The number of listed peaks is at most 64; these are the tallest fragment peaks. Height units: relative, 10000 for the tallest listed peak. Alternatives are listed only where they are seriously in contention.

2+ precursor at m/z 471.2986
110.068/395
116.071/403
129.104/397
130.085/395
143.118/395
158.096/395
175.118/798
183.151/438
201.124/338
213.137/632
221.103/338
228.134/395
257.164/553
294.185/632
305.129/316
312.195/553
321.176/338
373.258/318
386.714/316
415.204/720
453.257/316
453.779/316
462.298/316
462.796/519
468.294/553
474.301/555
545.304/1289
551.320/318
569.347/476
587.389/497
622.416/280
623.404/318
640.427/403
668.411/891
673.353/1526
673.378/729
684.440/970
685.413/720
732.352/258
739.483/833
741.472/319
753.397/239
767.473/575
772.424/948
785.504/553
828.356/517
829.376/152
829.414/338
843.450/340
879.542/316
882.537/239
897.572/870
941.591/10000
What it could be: {"RTPITVVR": "99%"}
PTMs: none
Elemental formula: C41H76N14O11
Monoisotopic mass: 940.5818 Da
Mass error: +0.9 ppm
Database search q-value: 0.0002
Protein's organism: Mus musculus
Neutral mass: 940.583 Da
Order taken from the database: R1-T2
Peak annotations: 941.591 is prec; 684.440 is y6; 668.411 is b6; 739.483 is a7; 175.118 is y1; 767.473 is b7; 474.301 is y4; 257.164 is y2-NH3; 468.294 is b4; 587.389 is y5; 569.347 is b5; 373.258 is y3; 551.320 is b5-H2O; 462.298 is prec-H2O(2+)

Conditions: The specimen is from Mus musculus. Sample details: strain: C57BL/6J; material: periodontal ligament, mesial side (compression); treatment: orthodontic tooth movement (Ni-Ti coil spring, 25 gf); time: 14 days. Cleavage enzyme: trypsin. The data come from TripleTOF 5600.